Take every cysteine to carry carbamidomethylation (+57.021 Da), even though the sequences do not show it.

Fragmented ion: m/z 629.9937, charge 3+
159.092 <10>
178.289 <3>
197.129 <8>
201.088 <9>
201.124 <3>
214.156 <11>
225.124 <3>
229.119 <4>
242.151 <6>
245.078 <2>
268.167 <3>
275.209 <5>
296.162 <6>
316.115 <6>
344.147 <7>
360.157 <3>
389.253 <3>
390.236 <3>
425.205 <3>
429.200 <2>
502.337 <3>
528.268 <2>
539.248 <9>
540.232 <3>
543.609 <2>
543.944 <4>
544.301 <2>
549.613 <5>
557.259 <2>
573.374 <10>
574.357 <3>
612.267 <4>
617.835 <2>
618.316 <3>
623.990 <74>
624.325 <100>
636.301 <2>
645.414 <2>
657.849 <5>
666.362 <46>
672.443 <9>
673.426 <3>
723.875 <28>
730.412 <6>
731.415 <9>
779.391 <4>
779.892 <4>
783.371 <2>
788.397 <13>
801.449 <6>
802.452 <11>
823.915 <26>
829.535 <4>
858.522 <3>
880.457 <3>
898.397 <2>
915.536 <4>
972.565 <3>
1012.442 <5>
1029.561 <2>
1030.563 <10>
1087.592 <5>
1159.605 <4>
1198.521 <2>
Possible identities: {"QLAEDPFN(+0.98)NWVALNKK": "90%", "QLAEDPFNN(+0.98)WVALNKK": "5%"}
The site of the modification is ambiguous.
Theoretical neutral mass: 1886.9527 Da; Intensity explained: 80%; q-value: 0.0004; Protein match: Small ribosomal subunit protein bS1 (rpsA, P0AG69); Species: Escherichia coli; Measured neutral mass: 1886.959 Da
Peak annotations under the best match: 159.09 [W immonium], 201.09 [int(AE)], 214.16 [a(2)], 225.12 [b(2)-NH3], 242.15 [b(2)], 245.08 [int(ED)], 275.21 [y(2)], 296.16 [b(3)-NH3], 316.12 [int(AED)], 360.16 [int(DPF)], 389.25 [y(3)], 425.21 [b(4)-NH3], 429.20 [int(LAED)], 502.34 [y(4)], 539.25 [b(5)-H2O], 540.23 [b(5)-NH3], 544.30 [y(9)++], 549.61 [y(14)+++], 557.26 [b(5)], 573.37 [y(5)], 617.84 [y(10)++], 623.99 [prec-H2O+++], 624.33 [prec-NH3+++], 636.30 [b(6)-H2O], 657.85 [y(11)-NH3++], 666.36 [y(11)++], 672.44 [y(6)], 723.88 [y(12)++], 779.39 [y(13)-H2O++], 779.89 [y(13)-H2O++ isotope], 783.37 [b(7)-H2O], 788.40 [y(13)++], 823.92 [y(14)++], 858.52 [y(7)], 880.46 [y(15)++], 898.40 [b(8)-H2O], 972.57 [y(8)], 1012.44 [b(9)-H2O], 1087.59 [y(9)], 1198.52 [b(10)-H2O]

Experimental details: The sample was prepared from Escherichia coli. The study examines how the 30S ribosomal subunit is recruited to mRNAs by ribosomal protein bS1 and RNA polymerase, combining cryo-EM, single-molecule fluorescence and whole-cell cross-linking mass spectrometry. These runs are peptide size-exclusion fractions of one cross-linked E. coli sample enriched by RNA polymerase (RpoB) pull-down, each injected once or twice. Recorded for this sample: fraction: peptide SEC fraction 10. Proteins were subjected to digestion with trypsin. Fragmentation was carried out by HCD, with Orbitrap Fusion Lumos as the instrument.